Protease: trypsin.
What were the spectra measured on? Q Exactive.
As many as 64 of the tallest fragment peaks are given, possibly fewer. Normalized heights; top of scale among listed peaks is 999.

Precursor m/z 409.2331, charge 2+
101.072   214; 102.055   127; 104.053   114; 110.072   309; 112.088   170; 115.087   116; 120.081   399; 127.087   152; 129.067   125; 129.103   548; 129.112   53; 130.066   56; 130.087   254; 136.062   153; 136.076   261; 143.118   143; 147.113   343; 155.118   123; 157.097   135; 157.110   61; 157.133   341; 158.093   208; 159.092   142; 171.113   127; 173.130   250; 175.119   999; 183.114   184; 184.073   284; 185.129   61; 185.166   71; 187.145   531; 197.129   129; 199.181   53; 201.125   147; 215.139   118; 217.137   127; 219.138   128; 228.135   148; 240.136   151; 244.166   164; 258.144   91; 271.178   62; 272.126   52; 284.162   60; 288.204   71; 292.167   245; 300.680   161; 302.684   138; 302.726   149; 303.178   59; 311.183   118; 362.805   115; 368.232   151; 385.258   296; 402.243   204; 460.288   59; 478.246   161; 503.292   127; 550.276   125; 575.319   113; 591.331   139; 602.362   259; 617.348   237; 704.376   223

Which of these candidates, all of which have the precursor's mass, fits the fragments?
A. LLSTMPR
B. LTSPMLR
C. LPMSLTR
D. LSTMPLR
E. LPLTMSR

The answer is D. b and y ions that find a matching peak: 2 for A, 4 for B, 2 for C, 6 for D and 2 for E.

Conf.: 0.98
Interpreted peaks: 175.12 is y1, 385.26 is y3, 173.13 is a2, 617.35 is y5, 704.38 is y6, 158.09 is y1-17, 183.11 is b2-18, 112.09 is R-17 immonium, 368.23 is y3-17, 201.13 is b2, 104.05 is M immonium, 288.20 is y2, 271.18 is y2-17, 157.11 is y1-18, 284.16 is b3-18